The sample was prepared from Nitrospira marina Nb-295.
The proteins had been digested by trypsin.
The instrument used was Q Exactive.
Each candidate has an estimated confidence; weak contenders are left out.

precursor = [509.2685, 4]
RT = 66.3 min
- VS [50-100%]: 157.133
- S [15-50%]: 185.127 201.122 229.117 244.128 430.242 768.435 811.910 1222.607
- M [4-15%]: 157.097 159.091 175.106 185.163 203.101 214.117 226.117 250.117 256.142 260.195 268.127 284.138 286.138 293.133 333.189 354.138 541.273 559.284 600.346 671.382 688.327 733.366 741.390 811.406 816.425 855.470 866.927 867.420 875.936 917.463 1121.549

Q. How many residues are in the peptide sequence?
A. Its length is 18 residues.

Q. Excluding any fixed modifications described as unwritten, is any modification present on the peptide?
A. None.

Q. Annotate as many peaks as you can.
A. 333.189 -> y2 +WK | 430.242 -> y3 +P | 559.284 -> y4 +E | 688.327 -> y5 +E | 816.425 -> y6 +K | 917.463 -> y7 +T | 1121.549 -> y9 +GF | 1222.607 -> y10 +T | 733.366 -> y12^2 +DK | 811.406 -> y14^2 +GV | 541.273 -> y14^3 | 875.936 -> y15^2 +E | 185.127 -> b2 +AI | 866.927 -> y15-18^2 | 867.420 -> y15-17^2 | 157.133 -> a2 | 157.097 -> int GV | 201.122 -> int VE-28 | 229.117 -> int VE | 244.128 -> int DK | 256.142 -> int PW-28 | 268.127 -> int VEG-18 | 284.138 -> int PW | 286.138 -> int VEG | 159.091 -> immonium W | 811.910 -> y14^2 13C

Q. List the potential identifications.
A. AIVEGVDKTGFTKEEPWK (confidence 99%)

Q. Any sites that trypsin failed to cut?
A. 2, namely after K8 and K13.